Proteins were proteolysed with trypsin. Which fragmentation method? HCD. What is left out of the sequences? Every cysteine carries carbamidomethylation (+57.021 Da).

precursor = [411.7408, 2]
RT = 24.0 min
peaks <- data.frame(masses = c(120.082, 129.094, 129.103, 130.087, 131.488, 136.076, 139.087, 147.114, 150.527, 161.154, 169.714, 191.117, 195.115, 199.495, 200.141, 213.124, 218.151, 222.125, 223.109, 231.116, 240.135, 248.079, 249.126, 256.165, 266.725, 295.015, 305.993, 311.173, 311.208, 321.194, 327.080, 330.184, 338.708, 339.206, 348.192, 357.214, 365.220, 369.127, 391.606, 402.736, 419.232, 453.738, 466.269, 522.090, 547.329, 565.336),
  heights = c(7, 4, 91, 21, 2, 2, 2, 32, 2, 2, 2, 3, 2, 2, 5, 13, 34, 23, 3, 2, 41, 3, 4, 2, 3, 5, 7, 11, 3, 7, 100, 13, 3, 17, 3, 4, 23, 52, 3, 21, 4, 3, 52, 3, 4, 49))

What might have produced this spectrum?
EKVTFAK
Assignment confidence: 99%
Other possibilities: none in contention

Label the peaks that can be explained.
immonium F at 120.082, y1-H2O at 129.103, y1-NH3 at 130.087, y1 at 147.114, y2-H2O at 200.141, y2 at 218.151, int. TF-H2O at 231.116, b2-H2O at 240.135, int. TF at 249.126, y6-NH3²⁺ at 338.708, b3-H2O at 339.206, y3-NH3 at 348.192, b3 at 357.214, y3 at 365.220, precursor-H2O²⁺ at 402.736, int. VTFA at 419.232, y4 at 466.269, y5-H2O at 547.329, y5 at 565.336

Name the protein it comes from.
Synaptotagmin-16 (SYT16, Q17RD7), residues 416 to 422.

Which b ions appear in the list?
b3.

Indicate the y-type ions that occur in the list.
y1, y2, y3, y4 and y5.

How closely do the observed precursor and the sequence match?
Calc. m/z 411.7396, error +2.8 ppm.